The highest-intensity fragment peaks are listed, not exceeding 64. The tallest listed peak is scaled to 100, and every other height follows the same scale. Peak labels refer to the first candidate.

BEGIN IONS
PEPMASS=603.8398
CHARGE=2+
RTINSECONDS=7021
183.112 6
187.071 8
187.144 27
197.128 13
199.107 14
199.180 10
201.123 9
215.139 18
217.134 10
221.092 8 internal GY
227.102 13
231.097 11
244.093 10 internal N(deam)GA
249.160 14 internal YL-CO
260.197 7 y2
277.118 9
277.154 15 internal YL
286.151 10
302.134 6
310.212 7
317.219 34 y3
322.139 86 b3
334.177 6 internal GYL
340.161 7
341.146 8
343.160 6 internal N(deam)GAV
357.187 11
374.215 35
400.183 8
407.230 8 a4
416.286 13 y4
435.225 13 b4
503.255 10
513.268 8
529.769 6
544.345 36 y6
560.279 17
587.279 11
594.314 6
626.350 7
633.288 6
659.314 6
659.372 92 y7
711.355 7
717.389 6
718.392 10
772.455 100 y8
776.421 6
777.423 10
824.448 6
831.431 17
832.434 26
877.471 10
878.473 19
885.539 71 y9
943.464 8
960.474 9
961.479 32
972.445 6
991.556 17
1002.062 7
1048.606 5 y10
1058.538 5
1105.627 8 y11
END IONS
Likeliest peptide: TGYLIN(deam)GAVGLK
Probability: 99%
Error: -0.4 ppm | Intensity explained: 51% | Protein: Outer surface protein, putative (CT2144, Q8KAL2) | Residues: 50-61 | Precursor neutral mass: 1205.665 Da | Residues the ladder does not order: G7-A8, L11-K12

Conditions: The material is from Chlorobaculum tepidum TLS. Sample conditions: material: whole cell lysate; time: 20 hours post incubation. The digesting enzyme was trypsin. Dissociation method: HCD.